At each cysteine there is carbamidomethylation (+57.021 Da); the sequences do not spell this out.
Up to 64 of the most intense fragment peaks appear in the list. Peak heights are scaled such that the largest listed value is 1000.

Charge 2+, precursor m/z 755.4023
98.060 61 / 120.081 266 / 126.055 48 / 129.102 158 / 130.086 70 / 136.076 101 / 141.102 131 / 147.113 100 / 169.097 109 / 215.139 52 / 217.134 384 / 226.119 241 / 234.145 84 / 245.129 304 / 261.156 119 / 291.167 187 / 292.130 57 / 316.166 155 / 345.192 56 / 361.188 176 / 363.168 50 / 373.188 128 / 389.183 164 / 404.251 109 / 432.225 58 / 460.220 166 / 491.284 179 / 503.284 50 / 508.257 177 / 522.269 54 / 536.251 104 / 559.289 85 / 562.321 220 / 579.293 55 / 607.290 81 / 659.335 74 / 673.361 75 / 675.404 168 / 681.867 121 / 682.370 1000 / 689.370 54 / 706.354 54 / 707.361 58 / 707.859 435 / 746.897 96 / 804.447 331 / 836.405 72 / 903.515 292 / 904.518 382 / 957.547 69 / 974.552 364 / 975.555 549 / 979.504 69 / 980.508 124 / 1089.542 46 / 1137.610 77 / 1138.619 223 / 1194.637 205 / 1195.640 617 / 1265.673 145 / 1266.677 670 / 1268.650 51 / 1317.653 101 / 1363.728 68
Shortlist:
1) FPAGYAVEIASLGSK 99%
Mods: none | Molecular formula: C70H108N16O21 | Error: +1.7 ppm | Matched intensity: 50% | Bonds covered: 14 of 14 | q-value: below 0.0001 | Source protein: Photosynthetic NDH subunit of subcomplex B 1 (KIW84_076945, A0A9D4VZ51) | Residues: 105-119 | Protein's organism: Pisum sativum | Neutral mass: 1508.790 Da
Labelled peaks: 120.081 [immonium F], 129.102 [y1-H2O], 130.086 [y1-NH3], 136.076 [immonium Y], 147.113 [y1], 217.134 [a2], 226.119 [int(PAG)], 234.145 [y2], 245.129 [b2], 291.167 [y3], 292.130 [int(AGY)], 316.166 [b3], 345.192 [a4], 363.168 [int(AGYA)], 373.188 [b4], 389.183 [int(PAGY)], 404.251 [y4], 460.220 [int(PAGYA)], 491.284 [y5], 508.257 [a5], 536.251 [b5], 559.289 [int(PAGYAV)], 562.321 [y6], 579.293 [a6], 607.290 [b6], 673.361 [y14-NH3++], 675.404 [y7], 681.867 [y14++], 706.354 [b7], 804.447 [y8], 903.515 [y9], 974.552 [y10], 1137.610 [y11], 1194.637 [y12], 1265.673 [y13]

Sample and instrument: Taxonomy: Lathyrus oleraceus. The sample: material: chloroplast membrane fraction; extract: sucrose gradient membrane fraction, in-gel tryptic digest. Peptides were generated by digestion with trypsin. The instrument was Orbitrap Eclipse.